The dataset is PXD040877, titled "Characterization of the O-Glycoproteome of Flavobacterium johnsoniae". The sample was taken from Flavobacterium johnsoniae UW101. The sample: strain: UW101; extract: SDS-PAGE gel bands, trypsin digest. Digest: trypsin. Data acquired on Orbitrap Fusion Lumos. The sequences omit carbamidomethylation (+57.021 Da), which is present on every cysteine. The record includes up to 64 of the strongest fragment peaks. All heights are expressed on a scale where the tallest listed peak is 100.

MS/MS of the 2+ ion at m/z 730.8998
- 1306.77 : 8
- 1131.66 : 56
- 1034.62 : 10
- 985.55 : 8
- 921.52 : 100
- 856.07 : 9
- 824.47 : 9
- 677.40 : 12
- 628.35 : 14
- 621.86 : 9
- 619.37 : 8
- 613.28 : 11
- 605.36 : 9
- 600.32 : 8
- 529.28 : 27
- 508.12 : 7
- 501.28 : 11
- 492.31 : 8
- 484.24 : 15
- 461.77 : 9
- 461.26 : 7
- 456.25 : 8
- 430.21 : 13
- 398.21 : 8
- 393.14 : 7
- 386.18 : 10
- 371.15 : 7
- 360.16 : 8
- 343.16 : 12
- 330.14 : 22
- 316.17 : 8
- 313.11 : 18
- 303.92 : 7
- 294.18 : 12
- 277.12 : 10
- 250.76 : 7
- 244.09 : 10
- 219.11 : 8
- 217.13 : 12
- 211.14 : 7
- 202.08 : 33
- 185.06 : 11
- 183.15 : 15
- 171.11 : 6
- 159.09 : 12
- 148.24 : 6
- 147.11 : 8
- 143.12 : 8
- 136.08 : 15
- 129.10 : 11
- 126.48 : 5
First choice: SNQPIPFANVVFK
Estimated probability: 0.99
Mods: none; Chemical formula: C69H105N17O18; Calculated monoisotopic mass: 1459.7823 Da; Intensity explained: 58%; Bond coverage: 8 of 12; Protein's organism: Flavobacterium johnsoniae; Precursor neutral mass: 1459.785 Da
Identified fragments: 129.10 (y1-H2O); 147.11 (y1); 183.15 (internal-PI-CO); 185.06 (b2-NH3); 202.08 (b2); 211.14 (internal-PI); 294.18 (y2); 313.11 (b3-NH3); 316.17 (internal-PFA); 330.14 (b3); 430.21 (internal-PFAN); 461.26 (y8^2); 492.31 (y4); 529.28 (internal-PFANV); 628.35 (internal-PFANVV); 677.40 (y6); 824.47 (y7); 921.52 (y8); 1131.66 (y10)